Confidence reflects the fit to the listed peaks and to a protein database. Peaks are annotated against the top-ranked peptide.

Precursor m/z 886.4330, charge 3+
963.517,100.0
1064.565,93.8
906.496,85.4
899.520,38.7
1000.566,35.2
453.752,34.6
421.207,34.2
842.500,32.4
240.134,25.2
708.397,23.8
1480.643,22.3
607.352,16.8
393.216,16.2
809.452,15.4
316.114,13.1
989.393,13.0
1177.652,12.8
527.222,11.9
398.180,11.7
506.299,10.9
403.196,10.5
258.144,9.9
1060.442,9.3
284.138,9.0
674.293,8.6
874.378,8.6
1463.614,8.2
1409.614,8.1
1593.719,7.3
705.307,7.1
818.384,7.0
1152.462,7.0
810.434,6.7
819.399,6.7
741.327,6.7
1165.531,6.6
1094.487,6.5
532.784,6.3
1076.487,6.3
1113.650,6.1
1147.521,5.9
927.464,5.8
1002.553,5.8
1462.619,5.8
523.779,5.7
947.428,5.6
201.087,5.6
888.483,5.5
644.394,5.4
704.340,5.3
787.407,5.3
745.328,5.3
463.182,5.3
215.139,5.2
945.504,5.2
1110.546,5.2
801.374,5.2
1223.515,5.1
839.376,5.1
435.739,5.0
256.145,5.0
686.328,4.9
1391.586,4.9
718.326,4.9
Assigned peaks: y3 +M(+15.99)VK at 393.216; y4 +L at 506.299; y5 +T at 607.352; y6 +T at 708.397; y7 +T at 809.452; y8 +P at 906.496; y8(2+) at 453.752; y9 +G at 963.517; y10 +T at 1064.565; y10(2+) at 532.784; y11 +L at 1177.652; b2 +EK at 258.144; b3 +Y at 421.207; b5 +PW at 704.340; b6 +N at 818.384; b7 +E at 947.428; b8 +F at 1094.487; b9 +A at 1165.531; b11 +ED at 1409.614; b11(2+) at 705.307; b12 +A at 1480.643; b13 +L at 1593.719; b19(2+) at 1076.487; y6-CH4SO at 644.394; y8-CH4SO at 842.500; y8-H2O at 888.483; y9-CH4SO at 899.520; y9-H2O at 945.504; y10-CH4SO at 1000.566; y10-H2O(2+) at 523.779; y11-CH4SO at 1113.650; b2-H2O at 240.134; b3-H2O at 403.196; b5-H2O at 686.328; b9-H2O at 1147.521; b11-H2O at 1391.586; b12-H2O at 1462.619; b12-NH3 at 1463.614; b14-NH3(2+) at 839.376; internal AE at 201.087; internal LT at 215.139; internal PW-CO at 256.145; internal PW at 284.138; internal AED at 316.114; internal PWN at 398.180; internal FAED at 463.182; internal PWNE at 527.222; internal PWNEF at 674.293; internal PWNEFA at 745.328
Top hit: EKYPWNEFAEDALTGPTTTLM(+15.99)VK
Confidence in the match: confident, 99%
Modified residues: oxidation on M21; Chemical formula: C120H181N27O39S; Calculated mass: 2656.2731 Da; Precursor mass error: +1.5 ppm; Explained intensity: 89%; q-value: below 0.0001; Source protein: Beta-ureidopropionase (100113520, A0A7M7G525)

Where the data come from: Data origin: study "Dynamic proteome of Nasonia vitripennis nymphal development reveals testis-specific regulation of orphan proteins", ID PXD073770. Species of origin: Nasonia vitripennis. Digestion enzyme: trypsin. Instrument | Q Exactive HF.